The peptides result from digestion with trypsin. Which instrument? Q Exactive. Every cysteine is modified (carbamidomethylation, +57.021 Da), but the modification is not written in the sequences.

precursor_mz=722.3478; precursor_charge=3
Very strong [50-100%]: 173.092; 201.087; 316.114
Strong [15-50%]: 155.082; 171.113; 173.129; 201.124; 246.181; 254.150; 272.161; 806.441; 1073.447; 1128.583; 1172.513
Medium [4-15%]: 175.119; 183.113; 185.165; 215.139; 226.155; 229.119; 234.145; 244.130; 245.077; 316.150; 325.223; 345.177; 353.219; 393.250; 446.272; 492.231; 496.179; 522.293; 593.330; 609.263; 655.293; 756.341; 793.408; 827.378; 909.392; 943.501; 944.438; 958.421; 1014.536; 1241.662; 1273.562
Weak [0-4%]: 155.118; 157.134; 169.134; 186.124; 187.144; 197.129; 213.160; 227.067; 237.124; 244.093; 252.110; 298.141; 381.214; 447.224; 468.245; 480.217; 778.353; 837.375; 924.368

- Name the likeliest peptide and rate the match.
  1. AEDLDNEHLNAHNVAEFVK - firm

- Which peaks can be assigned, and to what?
  173.092 (a2), 316.114 (b3), 201.087 (b2), 201.124 (int(DL-CO)), 171.113 (int(VA)), 246.181 (y2), 1128.583 (y10), 806.441 (y7), 593.330 (y5), 393.250 (y3), 229.119 (int(DL)), 245.077 (int(ED)), 1241.662 (y11), 496.179 (int(DNEH)), 943.501 (y8), 522.293 (y4), 1014.536 (y9), 924.368 (b8), 227.067 (int(ED-H2O)), 447.224 (int(VAEF)), 197.129 (y3++), 252.110 (int(HN)), 244.093 (int(NE))

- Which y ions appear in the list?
  y2, y3, y4, y5, y7, y8, y9, y10 and y11.

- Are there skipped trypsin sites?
  No.

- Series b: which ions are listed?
  b2, b3 and b8.